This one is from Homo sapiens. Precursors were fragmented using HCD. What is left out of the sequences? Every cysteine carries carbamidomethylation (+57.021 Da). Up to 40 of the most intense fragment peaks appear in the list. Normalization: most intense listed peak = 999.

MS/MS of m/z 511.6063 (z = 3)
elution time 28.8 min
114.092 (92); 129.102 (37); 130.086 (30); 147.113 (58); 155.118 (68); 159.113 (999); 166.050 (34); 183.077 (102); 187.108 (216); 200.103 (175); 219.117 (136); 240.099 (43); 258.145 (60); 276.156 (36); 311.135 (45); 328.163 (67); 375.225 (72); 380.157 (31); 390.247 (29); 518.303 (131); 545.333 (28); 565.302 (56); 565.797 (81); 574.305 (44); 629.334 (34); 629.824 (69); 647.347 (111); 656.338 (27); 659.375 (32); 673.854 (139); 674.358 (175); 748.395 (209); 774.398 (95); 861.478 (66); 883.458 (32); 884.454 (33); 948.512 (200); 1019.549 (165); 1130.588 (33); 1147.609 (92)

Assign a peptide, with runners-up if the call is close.
SVAQQASLTEQ[Deamidated]RLT
Certainty: 90%
Could also be: -

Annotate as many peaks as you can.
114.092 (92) ?; 129.102 (37) ?; 130.086 (30) ?; 147.113 (58) ?; 155.118 (68) ?; 159.113 (999) a2; 166.050 (34) ?; 183.077 (102) ?; 187.108 (216) b2; 200.103 (175) int(AQ); 219.117 (136) ?; 240.099 (43) ?; 258.145 (60) b3; 276.156 (36) ?; 311.135 (45) ?; 328.163 (67) int(AQQ); 375.225 (72) ?; 380.157 (31) ?; 390.247 (29) ?; 518.303 (131) y4; 545.333 (28) ?; 565.302 (56) y10-H2O++; 565.797 (81) y10-NH3++; 574.305 (44) y10++; 629.334 (34) y5-H2O; 629.824 (69) y11-NH3++; 647.347 (111) y5; 656.338 (27) ?; 659.375 (32) ?; 673.854 (139) y12++; 674.358 (175) y12++ iso1; 748.395 (209) y6; 774.398 (95) ?; 861.478 (66) y7; 883.458 (32) ?; 884.454 (33) ?; 948.512 (200) y8; 1019.549 (165) y9; 1130.588 (33) y10-NH3; 1147.609 (92) y10

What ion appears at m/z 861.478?
m/z: 861.478 | Ion: y7 | Description: the last 7 residues (LTEQRLT), charge 1+

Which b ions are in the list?
b2 and b3.

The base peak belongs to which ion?
The signal at m/z 159.113 corresponds to a2, namely the first 2 residues (SV), charge 1+, minus CO.

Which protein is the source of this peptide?
Rap1 GTPase-GDP dissociation stimulator 1 (RAP1GDS1, P52306), residues 591 to 604.